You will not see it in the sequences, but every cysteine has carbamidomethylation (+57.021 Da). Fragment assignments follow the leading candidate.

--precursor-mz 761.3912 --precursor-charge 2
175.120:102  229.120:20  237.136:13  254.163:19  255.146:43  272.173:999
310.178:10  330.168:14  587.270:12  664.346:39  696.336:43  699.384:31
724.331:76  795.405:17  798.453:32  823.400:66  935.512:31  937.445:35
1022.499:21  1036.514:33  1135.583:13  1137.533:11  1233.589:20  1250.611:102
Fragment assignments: 272.173 -> y2, 175.120 -> y1, 1250.611 -> b11, 724.331 -> b6, 823.400 -> b7, 255.146 -> y2-17, 696.336 -> y12-17^2+, 937.445 -> b8, 1036.514 -> b9, 798.453 -> y7, 699.384 -> y6, 935.512 -> y8, 1233.589 -> b11-17, 229.120 -> b2, 254.163 -> y2-18, 795.405 -> a7, 330.168 -> b3, 1135.583 -> b10, 237.136 -> internal-HV, 587.270 -> b5
Assignment: IDTEQHVNVVDPR 0.99
Modifications: none
Chemical formula: C64H104N20O23
Precursor error: +6.3 ppm
Matched intensity: 96%
Protein's organism: Bombyx mori

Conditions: The material is from Bombyx mori. The sample: material: whole animal; time: egg, freshly laid (white); stage: egg. enzyme=trypsin. Instrument: Orbitrap Exploris 480 (fragmentation by HCD).